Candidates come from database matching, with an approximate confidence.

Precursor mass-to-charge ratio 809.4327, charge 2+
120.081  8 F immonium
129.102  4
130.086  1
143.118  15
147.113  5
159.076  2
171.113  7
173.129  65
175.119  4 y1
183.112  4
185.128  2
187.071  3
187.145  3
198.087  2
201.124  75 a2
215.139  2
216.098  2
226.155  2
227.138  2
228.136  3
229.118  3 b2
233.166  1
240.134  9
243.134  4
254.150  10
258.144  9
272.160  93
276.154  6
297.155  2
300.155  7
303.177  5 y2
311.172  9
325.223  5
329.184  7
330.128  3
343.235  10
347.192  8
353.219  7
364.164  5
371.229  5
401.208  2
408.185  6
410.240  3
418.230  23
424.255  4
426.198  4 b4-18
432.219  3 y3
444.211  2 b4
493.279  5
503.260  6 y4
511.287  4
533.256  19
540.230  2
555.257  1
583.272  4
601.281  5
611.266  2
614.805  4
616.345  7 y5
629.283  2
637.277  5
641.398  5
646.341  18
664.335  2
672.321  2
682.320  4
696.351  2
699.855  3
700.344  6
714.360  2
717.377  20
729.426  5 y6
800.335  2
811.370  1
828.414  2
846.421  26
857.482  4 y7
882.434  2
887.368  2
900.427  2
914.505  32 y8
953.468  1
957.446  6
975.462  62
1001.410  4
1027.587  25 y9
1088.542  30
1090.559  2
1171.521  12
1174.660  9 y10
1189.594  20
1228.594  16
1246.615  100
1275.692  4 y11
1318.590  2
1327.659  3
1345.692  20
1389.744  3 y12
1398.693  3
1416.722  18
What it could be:
1. EVNTFLGQIIAEQR | 99%
Modified residues: none
Elemental formula: C71H116N20O23
Calculated mass: 1616.8522 Da
Mass error: -0.8 ppm
Cleavages seen: 12 of 13
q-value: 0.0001
Species: Verticillium dahliae
Residues the ladder does not order: E1-V2

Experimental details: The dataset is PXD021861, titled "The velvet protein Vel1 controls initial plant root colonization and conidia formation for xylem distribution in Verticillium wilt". Sample species: Verticillium dahliae JR2. Sample details: strain: JR2; material: mycelium; medium: potato dextrose medium; time: 72 h growth; extract: GFP-Trap affinity pull-down. Proteins were cut into peptides with trypsin. For these measurements the instrument was Q Exactive HF. Where isotope peaks gave a fragment's charge, it was converted to its singly charged m/z.